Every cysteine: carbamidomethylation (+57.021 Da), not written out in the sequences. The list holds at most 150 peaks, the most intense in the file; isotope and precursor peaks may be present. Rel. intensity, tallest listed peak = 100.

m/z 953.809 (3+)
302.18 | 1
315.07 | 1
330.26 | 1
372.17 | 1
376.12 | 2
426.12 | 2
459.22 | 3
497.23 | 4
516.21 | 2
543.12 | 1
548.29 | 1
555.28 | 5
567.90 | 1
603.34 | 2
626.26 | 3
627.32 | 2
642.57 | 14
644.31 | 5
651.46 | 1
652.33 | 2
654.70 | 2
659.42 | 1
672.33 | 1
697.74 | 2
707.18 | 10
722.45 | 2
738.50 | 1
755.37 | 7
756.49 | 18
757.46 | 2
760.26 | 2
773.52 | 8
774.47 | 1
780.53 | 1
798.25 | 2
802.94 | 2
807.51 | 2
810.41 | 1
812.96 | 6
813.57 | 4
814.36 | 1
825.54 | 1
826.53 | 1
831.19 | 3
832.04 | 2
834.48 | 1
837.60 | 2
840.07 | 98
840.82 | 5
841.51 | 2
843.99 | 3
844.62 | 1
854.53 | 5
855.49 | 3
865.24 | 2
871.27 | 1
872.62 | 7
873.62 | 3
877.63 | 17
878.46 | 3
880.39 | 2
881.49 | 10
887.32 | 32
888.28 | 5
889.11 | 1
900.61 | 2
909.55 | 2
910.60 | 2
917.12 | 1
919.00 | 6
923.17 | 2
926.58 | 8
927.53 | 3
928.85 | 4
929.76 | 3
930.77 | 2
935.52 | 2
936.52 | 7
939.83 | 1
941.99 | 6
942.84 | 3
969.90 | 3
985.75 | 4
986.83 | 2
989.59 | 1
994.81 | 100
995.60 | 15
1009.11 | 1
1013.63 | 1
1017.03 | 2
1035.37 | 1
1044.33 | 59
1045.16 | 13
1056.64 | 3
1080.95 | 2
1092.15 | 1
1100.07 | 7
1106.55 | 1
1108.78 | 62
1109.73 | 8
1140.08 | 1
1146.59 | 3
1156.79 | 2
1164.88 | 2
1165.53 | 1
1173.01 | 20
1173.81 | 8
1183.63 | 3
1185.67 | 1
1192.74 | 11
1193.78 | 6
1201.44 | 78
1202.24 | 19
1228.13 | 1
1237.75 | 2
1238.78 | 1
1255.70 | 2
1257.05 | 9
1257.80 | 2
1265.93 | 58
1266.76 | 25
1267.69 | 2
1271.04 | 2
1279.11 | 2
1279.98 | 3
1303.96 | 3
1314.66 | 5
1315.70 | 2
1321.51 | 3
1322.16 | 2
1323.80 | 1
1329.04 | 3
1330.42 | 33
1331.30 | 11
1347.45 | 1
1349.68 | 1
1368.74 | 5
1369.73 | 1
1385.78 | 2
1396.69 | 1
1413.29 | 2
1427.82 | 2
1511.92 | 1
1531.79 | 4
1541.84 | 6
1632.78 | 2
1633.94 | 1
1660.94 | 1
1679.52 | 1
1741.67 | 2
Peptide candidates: none found

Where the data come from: The sample is from Bacillus subtilis subsp. subtilis str. 168. Sample conditions: strain: 168 trp+; material: cells (intracellular proteins); extract: Lys-C digest; method: LTQ Orbitrap Elite, CID. These are CID spectra. MS2 resolution: low (0.5 m/z tolerance).